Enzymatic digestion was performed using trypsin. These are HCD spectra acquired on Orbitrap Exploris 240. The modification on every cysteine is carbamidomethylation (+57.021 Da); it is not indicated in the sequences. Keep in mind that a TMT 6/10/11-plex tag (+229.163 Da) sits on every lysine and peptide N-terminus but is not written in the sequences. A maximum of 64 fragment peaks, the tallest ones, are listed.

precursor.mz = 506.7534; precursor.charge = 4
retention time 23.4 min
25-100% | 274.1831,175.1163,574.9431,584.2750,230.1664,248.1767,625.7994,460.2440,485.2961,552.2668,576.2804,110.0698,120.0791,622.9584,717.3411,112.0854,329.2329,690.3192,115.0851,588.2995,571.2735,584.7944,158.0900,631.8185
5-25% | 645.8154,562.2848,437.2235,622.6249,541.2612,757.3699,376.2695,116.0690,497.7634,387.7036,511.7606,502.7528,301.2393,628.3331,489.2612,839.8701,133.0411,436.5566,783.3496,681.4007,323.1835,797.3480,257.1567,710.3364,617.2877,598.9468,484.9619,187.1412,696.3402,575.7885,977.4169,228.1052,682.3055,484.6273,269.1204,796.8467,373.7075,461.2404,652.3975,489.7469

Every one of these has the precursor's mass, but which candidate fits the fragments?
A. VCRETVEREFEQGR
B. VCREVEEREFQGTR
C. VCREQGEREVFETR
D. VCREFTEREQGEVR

Answer: D, VCREFTEREQGEVR.

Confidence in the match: very high
Assigned peaks:
immonium R-NH3	112.0854
immonium F	120.0791
immonium C(cam)	133.0411
y1-NH3	158.0900
y1	175.1163
cleaved tag	230.1664
y2-NH3	257.1567
y2	274.1831
a1	301.2393
b3++	323.1835
b1	329.2329
b4++	387.7036
b8+++	436.5566
y7++	437.2235
y4	460.2440
b5++	461.2404
b2	489.2612
b6-H2O++	502.7528
b6++	511.7606
b11+++	541.2612
y9++	552.2668
y5-NH3	571.2735
b7++	576.2804
b12+++	584.2750
y5	588.2995
y10-NH3++	617.2877
y10++	625.7994
b3-NH3	628.3331
b8-NH3++	645.8154
y11++	690.3192
b9-NH3++	710.3364
y6	717.3411
b4-NH3	757.3699
y13-NH3++	839.8701